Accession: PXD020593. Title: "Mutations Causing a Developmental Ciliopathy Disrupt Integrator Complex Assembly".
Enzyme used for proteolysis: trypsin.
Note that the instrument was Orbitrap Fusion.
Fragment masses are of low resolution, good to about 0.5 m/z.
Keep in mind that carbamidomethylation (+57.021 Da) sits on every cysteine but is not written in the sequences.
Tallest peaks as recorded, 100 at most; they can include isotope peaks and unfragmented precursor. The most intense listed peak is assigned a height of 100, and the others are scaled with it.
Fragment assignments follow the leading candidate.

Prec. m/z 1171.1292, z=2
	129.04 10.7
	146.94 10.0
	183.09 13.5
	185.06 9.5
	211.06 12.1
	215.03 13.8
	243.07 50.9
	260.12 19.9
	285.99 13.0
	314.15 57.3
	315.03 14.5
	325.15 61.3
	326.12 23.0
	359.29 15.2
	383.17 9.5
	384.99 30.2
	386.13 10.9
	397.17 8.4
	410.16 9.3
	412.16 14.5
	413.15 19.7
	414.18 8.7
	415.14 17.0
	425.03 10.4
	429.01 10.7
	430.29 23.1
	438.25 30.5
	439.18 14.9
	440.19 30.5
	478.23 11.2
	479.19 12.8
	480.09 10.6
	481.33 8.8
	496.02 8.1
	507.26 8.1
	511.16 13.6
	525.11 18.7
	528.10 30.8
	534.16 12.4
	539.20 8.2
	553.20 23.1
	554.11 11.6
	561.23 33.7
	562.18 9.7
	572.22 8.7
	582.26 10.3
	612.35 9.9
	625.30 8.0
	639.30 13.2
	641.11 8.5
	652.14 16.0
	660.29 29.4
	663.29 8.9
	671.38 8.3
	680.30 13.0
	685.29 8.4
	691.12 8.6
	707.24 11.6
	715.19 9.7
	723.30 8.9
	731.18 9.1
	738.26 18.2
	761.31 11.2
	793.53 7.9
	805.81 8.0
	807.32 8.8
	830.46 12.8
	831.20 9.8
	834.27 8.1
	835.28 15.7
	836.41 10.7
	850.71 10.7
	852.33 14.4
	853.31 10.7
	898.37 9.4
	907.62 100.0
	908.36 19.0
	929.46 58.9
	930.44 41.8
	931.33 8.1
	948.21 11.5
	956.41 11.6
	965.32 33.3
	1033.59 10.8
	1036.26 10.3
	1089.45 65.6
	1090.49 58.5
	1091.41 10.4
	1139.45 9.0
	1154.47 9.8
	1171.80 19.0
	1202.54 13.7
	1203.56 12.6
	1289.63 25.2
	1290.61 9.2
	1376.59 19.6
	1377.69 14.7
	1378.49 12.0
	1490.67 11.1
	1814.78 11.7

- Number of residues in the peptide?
  It contains 22 residues.

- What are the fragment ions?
  y1 +K	146.94
y2 +L	260.12
y3 +V	359.29
y4 +A	430.29
y5 +M	561.23
y6 +V	660.29
y7 +T	761.31
y9 +PA	929.46
y10 +C	1089.45
y11 +I	1202.54
y12 +S	1289.63
y13 +S	1376.59
y17^2	907.62
b2 +LE	243.07
b3 +A	314.15
b4 +V	413.15
b5 +D	528.10
b6 +P	625.30
b7 +L	738.26
b8 +N	852.33
b11 +LSS	1139.45
y1-H2O	129.04
y4-H2O	412.16
y15-H2O^2	793.53
b8-H2O	834.27
b8-NH3	835.28
a2	215.03
a3	285.99
b9 or y18^2	965.32
y5+i	562.18
b8-NH3+i	836.41
y9+i	930.44
y11+i	1203.56
y12+i	1290.61
y13+i	1377.69

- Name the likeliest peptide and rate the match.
  LEAVDPLNLSSICPATVMAVLK
How sure: 0.99